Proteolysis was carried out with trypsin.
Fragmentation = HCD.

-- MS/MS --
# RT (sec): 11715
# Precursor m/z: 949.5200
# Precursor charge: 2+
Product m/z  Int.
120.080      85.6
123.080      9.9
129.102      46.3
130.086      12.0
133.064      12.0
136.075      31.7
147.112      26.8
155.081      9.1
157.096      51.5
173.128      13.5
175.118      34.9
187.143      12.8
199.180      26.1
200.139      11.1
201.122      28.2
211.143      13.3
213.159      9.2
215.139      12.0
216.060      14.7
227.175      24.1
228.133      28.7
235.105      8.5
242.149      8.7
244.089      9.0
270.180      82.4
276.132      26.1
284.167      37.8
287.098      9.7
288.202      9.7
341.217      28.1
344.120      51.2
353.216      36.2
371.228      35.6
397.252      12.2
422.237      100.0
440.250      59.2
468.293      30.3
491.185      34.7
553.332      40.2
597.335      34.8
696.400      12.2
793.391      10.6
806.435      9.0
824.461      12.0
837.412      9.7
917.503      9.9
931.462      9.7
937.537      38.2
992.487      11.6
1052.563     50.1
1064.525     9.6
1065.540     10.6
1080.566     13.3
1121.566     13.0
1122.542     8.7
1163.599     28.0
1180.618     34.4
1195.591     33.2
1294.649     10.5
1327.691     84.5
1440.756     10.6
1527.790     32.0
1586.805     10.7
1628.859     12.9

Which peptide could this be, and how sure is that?
(carb)-LLTSLFQDLQVEALHK
Probability correct: 0.99

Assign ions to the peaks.
imm(F) at 120.080, a1 at 129.102, y1-NH3 at 130.086, y1 at 147.112, b1 at 157.096, int. SL-CO at 173.128, int. LT-CO at 187.143, int. QV-CO at 200.139, int. SL at 201.122, int. LT at 215.139, int. QV at 228.133, int. LQ at 242.149, int. QD at 244.089, b2 at 270.180, int. FQ at 276.132, y2 at 284.167, int. LQV at 341.217, b3-H2O at 353.216, b3 at 371.228, y3 at 397.252, b4-H2O at 440.250, y4 at 468.293, b5-H2O at 553.332, y5 at 597.335, y6 at 696.400, y14-NH3²⁺ at 806.435, y7 at 824.461, y8 at 937.537, y9 at 1052.563, y10-NH3 at 1163.599, y10 at 1180.618, y11 at 1327.691, y12 at 1440.756, y13 at 1527.790, y14 at 1628.859

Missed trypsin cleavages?
Zero missed sites.

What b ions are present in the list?
b1, b2 and b3.

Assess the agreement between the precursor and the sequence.
Error in ppm: -2.9 (calculated m/z 949.5227).